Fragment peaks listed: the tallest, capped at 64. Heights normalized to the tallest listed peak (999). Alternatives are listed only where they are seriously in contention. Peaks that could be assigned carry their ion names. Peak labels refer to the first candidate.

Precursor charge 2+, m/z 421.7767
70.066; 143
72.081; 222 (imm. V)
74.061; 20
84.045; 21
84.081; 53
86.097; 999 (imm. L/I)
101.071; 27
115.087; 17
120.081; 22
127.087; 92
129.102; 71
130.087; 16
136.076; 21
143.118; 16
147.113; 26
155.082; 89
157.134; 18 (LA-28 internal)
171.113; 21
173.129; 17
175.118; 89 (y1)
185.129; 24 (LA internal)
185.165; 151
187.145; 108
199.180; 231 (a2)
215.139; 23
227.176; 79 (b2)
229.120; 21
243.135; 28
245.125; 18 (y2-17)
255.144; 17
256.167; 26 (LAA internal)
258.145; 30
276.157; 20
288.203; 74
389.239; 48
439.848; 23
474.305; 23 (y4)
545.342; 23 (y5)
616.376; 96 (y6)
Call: LLAAIVSR, low, 55%; alternatively LLAAVSLR, very low, 5%
More than one sequence is compatible with the scan.

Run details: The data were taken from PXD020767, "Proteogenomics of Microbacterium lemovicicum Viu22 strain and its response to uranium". Sampled organism(s): Microbacterium sp. LEw-1055. Recorded for this sample: strain: Viu22. The proteins underwent trypsin digestion. Run on Q Exactive HF.